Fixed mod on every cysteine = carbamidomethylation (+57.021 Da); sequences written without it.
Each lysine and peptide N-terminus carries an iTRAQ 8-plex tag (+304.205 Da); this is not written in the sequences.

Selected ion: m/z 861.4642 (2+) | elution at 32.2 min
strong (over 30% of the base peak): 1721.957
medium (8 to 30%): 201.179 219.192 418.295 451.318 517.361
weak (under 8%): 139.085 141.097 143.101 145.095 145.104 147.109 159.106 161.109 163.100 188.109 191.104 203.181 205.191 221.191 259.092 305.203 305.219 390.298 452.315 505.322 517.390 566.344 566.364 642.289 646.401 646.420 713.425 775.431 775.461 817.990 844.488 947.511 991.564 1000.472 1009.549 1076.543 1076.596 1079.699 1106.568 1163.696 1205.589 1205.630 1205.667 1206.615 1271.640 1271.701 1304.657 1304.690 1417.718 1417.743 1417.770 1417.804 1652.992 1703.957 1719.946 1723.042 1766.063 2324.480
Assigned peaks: a1 = 390.30, b1 = 418.30, y1 = 451.32, b2 = 517.36, y2 = 566.34, b3 = 646.40, y3 = 713.43, b4 = 775.46, b5-18 = 844.49, y5 = 947.51, b6 = 1009.55, y6 = 1076.54, y7 = 1205.59, b8 = 1271.64, y8 = 1304.66, prec = 1721.96
Assignment: LVEESFFDK
Probability: 99%
Other possibilities: none found
Modifications: only the fixed ones
Molecular formula: C66[13C]14H124N16[15N]2O23
Calculated monoisotopic mass: 1720.9497 Da
Mass error: -20.8 ppm
Matched intensity: 53%
Bond coverage: 7 of 8
Measured neutral mass: 1720.914 Da
Order taken from the database: S5-F6

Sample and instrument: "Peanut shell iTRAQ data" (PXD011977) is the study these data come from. Sample source (organism): Arachis hypogaea. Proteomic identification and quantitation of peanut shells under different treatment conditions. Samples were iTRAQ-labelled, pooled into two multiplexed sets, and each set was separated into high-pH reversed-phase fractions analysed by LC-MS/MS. Protein digestion was performed with trypsin. What were the spectra measured on? TripleTOF 5600.